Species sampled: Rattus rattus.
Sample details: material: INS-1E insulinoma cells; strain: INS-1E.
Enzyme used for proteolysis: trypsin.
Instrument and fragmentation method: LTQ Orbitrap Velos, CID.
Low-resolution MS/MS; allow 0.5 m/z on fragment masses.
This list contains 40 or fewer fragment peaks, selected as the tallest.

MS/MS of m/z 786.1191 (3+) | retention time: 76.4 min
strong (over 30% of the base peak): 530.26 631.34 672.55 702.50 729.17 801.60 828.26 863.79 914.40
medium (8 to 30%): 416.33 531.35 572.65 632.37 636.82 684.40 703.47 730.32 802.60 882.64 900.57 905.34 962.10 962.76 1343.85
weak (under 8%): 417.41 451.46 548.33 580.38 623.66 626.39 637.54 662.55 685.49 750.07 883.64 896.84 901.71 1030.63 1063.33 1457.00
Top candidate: (itraq8)-EILEQLLEAIVVATNPSGR [very strong]
Modifications: an iTRAQ 8-plex tag on the N-terminus
Theoretical neutral mass: 2355.3316 Da
Error: +1.6 ppm
Backbone bonds with an ion: 10 of 18
Neutral mass: 2355.335 Da
Order not shown by the fragments: E1-L6, E8-A9, P16-S17, G18-R19
Identified fragments:
* 416.33 = y(4)
* 417.41 = y(4) isotope
* 530.26 = y(5)
* 531.35 = y(5) isotope
* 572.65 = b(7)++
* 631.34 = y(6)
* 632.37 = y(6) isotope
* 672.55 = b(9)++
* 684.40 = y(7)-H2O
* 702.50 = y(7)
* 703.47 = y(7) isotope
* 729.17 = b(10)++
* 801.60 = y(8)
* 802.60 = y(8) isotope
* 828.26 = b(12)++
* 863.79 = b(13)++
* 882.64 = y(9)-H2O
* 883.64 = y(9)-H2O isotope
* 900.57 = y(9)
* 901.71 = y(9) isotope
* 905.34 = b(14)-H2O++ or y(17)++
* 914.40 = b(14)++
* 962.10 = y(18)++ or b(15)-H2O++
* 1030.63 = b(6)
* 1063.33 = b(17)++
* 1343.85 = b(9)
* 1457.00 = b(10)